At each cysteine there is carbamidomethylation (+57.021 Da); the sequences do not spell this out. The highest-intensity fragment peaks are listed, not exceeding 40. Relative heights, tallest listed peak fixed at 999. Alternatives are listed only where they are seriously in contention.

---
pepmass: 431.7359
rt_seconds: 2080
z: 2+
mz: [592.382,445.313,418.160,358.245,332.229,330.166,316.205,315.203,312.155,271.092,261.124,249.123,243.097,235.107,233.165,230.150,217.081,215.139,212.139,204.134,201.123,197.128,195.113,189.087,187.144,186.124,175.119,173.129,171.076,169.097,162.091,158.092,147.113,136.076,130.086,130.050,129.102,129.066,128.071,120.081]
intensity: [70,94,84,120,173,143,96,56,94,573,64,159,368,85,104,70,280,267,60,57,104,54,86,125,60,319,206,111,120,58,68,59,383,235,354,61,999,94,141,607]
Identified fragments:
120.081 immonium F
128.071 a_1
129.102 y_1-H2O
130.086 y_1-NH3
147.113 y_1
243.097 a_2
271.092 b_2
315.203 y_3-NH3
332.229 y_3
418.160 b_3
445.313 y_4
592.382 y_5
Best match: (+26.02)-EDFIGKK (85%)
Mods: an acetaldehyde adduct on the N-terminus; Explained intensity: 54%; Bond coverage: 4 of 6; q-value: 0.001; From protein: aminomethyltransferase (gcvT, Q73M82); Stretches of unproven order: E1-D2, G5-K6

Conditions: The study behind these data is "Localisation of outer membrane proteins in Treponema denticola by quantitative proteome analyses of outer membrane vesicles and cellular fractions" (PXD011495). This sample is of Treponema denticola ATCC 35405 origin. The sample: strain: ATCC 35405. Enzyme: trypsin. Instrument for these spectra: Q Exactive.